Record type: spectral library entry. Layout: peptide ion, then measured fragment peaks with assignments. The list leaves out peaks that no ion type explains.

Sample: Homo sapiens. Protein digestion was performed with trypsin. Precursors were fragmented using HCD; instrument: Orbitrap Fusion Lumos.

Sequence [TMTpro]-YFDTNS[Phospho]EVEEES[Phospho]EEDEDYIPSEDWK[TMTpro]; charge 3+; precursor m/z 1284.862
136.075	2	immonium Y
157.096	2	PS-CO internal
185.091	3	PS internal
245.076	3	ED internal
305.213	2	tag ion
360.102	4	DED internal
429.160	7	PSED internal
451.319	19	y1
468.277	8	b1
524.274	2	y6-H2O++
533.279	16	y6++
589.821	2	y7++
615.239	2	PSEDW internal
615.345	5	b2
637.398	23	y2
730.372	12	b3
752.424	11	y3
831.419	5	b4
881.466	7	y4
945.461	8	b5
968.498	9	y5
1014.483	6	b6-H3PO4
1047.541	5	y6-H2O
1065.551	100	y6
1143.525	16	b7-H3PO4
1178.635	8	y7
1242.594	13	b8-H3PO4
1312.576	3	a8
1340.570	10	b8
1371.636	9	b9-H3PO4
1456.723	2	y9
1469.612	7	b9
1500.678	6	b10-H3PO4
1598.654	5	b10
1629.722	3	b11-H3PO4
1727.697	2	b11
Chance of being right: 90%
Lower-ranked matches: [TMTpro]-YFDTNS[Phospho]EVEEESEEDEDY[Phospho]IPSEDWK[TMTpro] 5%

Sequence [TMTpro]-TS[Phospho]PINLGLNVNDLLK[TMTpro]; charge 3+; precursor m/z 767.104
143.117	5	LG-CO internal
171.112	5	LG internal
186.123	10	NV-CO internal
200.138	5	IN-CO internal
214.118	10	NV internal
228.133	18	IN internal
230.076	6	ND internal
285.155	14	NLG internal
305.213	9	tag ion
329.144	5	VND internal
343.160	6	NDL internal
384.223	4	GLNV internal
398.238	6	INLG internal
406.262	5	b1
443.187	7	NVND internal
451.319	100	y1
475.283	31	b2-H3PO4
564.403	76	y2
573.259	6	b2
677.487	25	y3
685.419	8	b4-H3PO4
755.400	11	a4
783.395	37	b4
792.514	17	y4
799.462	8	b5-H3PO4
889.532	6	y5-NH3
897.438	39	b5
906.556	39	y5
912.545	6	b6-H3PO4
969.565	6	b7-H3PO4
982.528	4	a6
1005.624	6	y6
1010.522	18	b6
1050.519	4	b7-NH3
1067.543	21	b7
1102.643	4	y7-NH3
1119.667	8	y7
1180.628	11	b8
1294.670	5	b9
Chance of being right: 99%

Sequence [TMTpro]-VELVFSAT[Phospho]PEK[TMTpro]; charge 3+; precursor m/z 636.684
120.080	49	immonium F
199.107	10	PE-CO internal
207.112	4	FS-CO internal
217.096	8	FS-H2O internal
227.102	16	PE internal
235.107	5	FS internal
305.214	6	tag ion
330.205	10	y3-H2O++
339.211	54	y3++
380.729	36	y4-H3PO4++
404.282	12	b1
416.248	29	y5-H3PO4++
451.319	49	y1
459.764	4	y6-H3PO4++
533.296	9	y7-H3PO4++
533.324	29	b2
562.352	5	y2-H2O
580.361	37	y2
604.024	33	precursor-H3PO4+++
618.412	5	a3
646.408	75	b3
677.413	77	y3
717.481	8	a4
745.476	100	b4
760.449	23	y4-H3PO4
831.488	9	y5-H3PO4
892.543	32	b5
918.518	6	y6-H3PO4
961.565	11	b6-H2O
979.575	13	b6
1032.600	6	b7-H2O
1065.587	7	y7-H3PO4
1133.648	16	b8-H3PO4
Chance of being right: 99%

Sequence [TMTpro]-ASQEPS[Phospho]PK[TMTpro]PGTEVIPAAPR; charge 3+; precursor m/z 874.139
255.144	6	y2-NH3
272.171	7	y2
305.214	15	tag ion
376.251	10	b1
511.298	26	y5
591.342	6	b3
692.390	7	a4
708.409	23	b8-H3PO4++
720.384	43	b4
723.450	6	y7
757.397	11	b8++
818.988	48	y13++
841.477	100	precursor-H3PO4+++
886.457	32	b6-H3PO4
902.024	13	y15-H3PO4++
1006.567	8	b14-H3PO4++
1107.613	73	y11
Chance of being right: 99%

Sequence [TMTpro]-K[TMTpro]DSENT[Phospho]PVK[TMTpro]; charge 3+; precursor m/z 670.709
305.214	7	tag ion
369.262	3	b1++
426.775	15	b2++
451.320	28	y1
470.292	3	b3++
534.813	7	b4++
550.388	5	y2
591.834	11	b5++
633.352	62	b6-H3PO4++
638.049	45	precursor-H3PO4+++
638.383	100	precursor-H3PO4+++ 13C
647.441	62	y3
665.038	8	precursor-NH3+++
730.478	10	y4-H3PO4
844.520	3	y5-H3PO4
852.542	3	b2
1060.593	3	y7-H3PO4
1061.596	4	y7-H3PO4 13C
1182.659	7	b5
1265.697	6	b6-H3PO4
Chance of being right: 99%